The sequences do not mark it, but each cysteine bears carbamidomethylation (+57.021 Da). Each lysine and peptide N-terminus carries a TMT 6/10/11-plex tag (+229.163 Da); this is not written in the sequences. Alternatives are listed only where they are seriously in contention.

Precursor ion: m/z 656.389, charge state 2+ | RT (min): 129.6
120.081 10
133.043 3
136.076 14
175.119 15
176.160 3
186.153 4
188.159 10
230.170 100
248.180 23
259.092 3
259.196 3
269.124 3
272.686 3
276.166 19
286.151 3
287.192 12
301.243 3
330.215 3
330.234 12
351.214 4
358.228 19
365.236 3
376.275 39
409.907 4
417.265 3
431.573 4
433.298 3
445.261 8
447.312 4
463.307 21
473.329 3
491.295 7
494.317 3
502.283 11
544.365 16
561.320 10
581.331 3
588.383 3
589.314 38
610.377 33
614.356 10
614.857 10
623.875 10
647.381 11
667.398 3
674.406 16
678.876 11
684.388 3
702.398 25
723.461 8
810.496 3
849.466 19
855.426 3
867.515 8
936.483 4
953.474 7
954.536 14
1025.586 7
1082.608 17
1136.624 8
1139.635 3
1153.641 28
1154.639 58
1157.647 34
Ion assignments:
- 376.275: y1 +K
- 463.307: y2 +S
- 610.377: y3 +F
- 723.461: y4 +I
- 810.496: y5 +S
- 867.515: y6 +G
- 1025.586: y8 +AS
- 287.192: b1 +G
- 358.228: b2 +A
- 445.261: b3 +S
- 502.283: b4 +G
- 589.314: b5 +S
- 702.398: b6 +I
- 849.466: b7 +F
- 684.388: b6-H2O
- 259.196: a1
- 330.234: a2
- 417.265: a3
- 561.320: a5
- 674.406: a6
- 647.381: p-H2O^2+
- 120.081: immonium F
- 230.170: cleaved tag
Best candidate: GASGSIFSK
Conf.: secure
PTMs: only the fixed ones | Formula: C53[13C]8H100N12[15N]2O17 | Intensity explained: 52% | Cleavages seen: 8 of 8 | Protein match: Serine/threonine-protein kinase MARK2 (MARK2, Q7KZI7) | Residues: 629-637 | Species: Homo sapiens | Precursor neutral mass: 1310.763 Da

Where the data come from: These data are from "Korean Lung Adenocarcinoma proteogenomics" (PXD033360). Species: Homo sapiens. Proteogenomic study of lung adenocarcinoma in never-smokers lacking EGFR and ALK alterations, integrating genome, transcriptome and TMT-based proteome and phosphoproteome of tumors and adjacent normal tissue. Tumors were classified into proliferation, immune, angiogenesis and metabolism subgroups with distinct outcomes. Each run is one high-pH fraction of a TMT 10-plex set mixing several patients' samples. Sample details: material: lung tissue; clinical group: never-smoker lung adenocarcinoma without EGFR or ALK alteration; extract: tryptic peptides, high-pH reversed-phase fraction, global proteome; fraction: 18. The proteins had been digested by trypsin. Run on Q Exactive, fragmented with HCD.